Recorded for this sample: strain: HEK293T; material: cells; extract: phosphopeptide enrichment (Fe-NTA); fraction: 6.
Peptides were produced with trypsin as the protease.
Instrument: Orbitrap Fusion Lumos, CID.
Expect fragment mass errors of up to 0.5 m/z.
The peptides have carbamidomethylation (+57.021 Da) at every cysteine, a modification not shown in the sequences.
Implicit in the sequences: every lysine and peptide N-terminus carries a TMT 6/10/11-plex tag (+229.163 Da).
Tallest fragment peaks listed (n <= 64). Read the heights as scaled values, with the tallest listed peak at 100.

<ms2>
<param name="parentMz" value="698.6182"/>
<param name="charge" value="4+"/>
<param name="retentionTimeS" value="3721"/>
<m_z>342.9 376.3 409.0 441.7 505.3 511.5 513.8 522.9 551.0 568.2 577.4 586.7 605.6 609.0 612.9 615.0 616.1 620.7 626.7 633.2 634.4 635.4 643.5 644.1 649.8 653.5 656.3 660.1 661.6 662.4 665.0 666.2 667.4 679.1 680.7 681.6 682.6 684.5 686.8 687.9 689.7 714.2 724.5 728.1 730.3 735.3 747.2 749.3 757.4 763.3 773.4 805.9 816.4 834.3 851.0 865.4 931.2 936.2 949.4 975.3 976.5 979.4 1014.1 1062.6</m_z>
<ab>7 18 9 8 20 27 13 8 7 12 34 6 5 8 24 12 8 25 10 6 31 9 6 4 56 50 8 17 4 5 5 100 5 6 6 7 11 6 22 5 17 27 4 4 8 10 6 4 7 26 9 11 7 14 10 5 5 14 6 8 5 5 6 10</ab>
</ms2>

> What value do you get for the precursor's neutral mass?
It comes to 2790.444 Da, via (m/z − 1.00728) × 4.

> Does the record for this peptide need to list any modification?
Yes, namely phosphorylation on S9.

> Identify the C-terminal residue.
Lysine, symbol K.

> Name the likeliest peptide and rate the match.
RQPPPPPRS[+79.9663]PFYLDSLEEK, 0.98

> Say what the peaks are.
{"376.3": "y1", "505.3": "y2", "577.4": "b12+++", "612.9": "b9-H3PO4++", "615.0": "b13+++", "634.4": "y3", "635.4": "y3 iso1", "649.8": "b15-H3PO4+++", "653.5": "b14+++ or b9-NH3++", "661.6": "b10-H3PO4++", "682.6": "b15+++", "686.8": "y9++", "735.3": "y10++ or b11-H3PO4++", "763.3": "b17+++", "865.4": "b12++", "979.4": "b14++", "1062.6": "y7"}

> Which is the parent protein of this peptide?
Helicase SRCAP (SRCAP, Q6ZRS2), residues 1874 to 1892.

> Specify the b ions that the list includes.
b12, b13, b14, b15 and b17.

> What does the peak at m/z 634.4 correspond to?
m/z 634.4 is due to y3, that is, the last 3 residues (EEK), charge 1+.